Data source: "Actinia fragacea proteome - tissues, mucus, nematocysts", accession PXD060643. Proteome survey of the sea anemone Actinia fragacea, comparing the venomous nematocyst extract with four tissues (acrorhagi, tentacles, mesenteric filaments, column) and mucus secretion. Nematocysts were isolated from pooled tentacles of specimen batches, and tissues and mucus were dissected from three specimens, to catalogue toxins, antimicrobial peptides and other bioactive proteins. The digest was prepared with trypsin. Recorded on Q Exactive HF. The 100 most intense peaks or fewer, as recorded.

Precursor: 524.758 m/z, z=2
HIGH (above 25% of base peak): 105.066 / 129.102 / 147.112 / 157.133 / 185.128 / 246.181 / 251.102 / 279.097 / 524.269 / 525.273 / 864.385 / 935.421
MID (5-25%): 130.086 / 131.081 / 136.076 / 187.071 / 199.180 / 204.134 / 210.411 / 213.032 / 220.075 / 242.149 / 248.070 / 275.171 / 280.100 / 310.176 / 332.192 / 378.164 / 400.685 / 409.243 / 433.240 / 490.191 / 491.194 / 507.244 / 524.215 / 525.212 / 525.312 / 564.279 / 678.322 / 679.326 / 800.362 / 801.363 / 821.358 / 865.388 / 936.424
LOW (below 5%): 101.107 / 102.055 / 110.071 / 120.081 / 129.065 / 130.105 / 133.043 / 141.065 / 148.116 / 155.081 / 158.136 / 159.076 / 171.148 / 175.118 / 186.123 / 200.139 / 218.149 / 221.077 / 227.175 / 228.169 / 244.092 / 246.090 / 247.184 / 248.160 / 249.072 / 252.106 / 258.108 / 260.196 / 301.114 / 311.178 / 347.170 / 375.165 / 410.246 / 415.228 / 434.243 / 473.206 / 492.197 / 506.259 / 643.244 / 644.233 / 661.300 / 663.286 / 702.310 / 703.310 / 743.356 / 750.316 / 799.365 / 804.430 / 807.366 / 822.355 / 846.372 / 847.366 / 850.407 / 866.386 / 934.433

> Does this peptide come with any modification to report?
The answer is no.

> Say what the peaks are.
  101.11 Imm-K
  102.06 Imm-E
  129.07 internal AG
  129.10 y1-H2O
  130.09 y1-NH3
  130.11 y1-H2O iso1
  131.08 internal TG-CO
  141.07 internal TG-H2O
  147.11 y1
  148.12 y1 iso1
  157.13 a2
  158.14 a2 iso1
  159.08 internal TG
  185.13 b2
  186.12 y2-H2O
  187.07 internal GE
  204.13 y2
  242.15 b3
  244.09 internal EN
  246.09 internal NM
  258.11 internal AGE
  275.17 y3
  301.11 internal GEN
  332.19 y4
  415.23 y5-H2O
  433.24 y5
  434.24 y5 iso1
  564.28 y6
  661.30 y7-NH3
  678.32 y7
  679.33 y7 iso1
  807.37 y8
  846.37 y9-H2O
  847.37 y9-NH3
  864.39 y9
  865.39 y9 iso1
  866.39 y9 iso2
  935.42 y10
  936.42 y10 iso1

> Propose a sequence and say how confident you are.
LAGENMTGAGK (confidence 99%)

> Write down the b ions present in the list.
b2 and b3.

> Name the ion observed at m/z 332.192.
That's y4 at m/z 332.192, in other words the last 4 residues (GAGK), charge 1+.

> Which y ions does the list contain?
y1, y2, y3, y4, y5, y6, y7, y8, y9 and y10.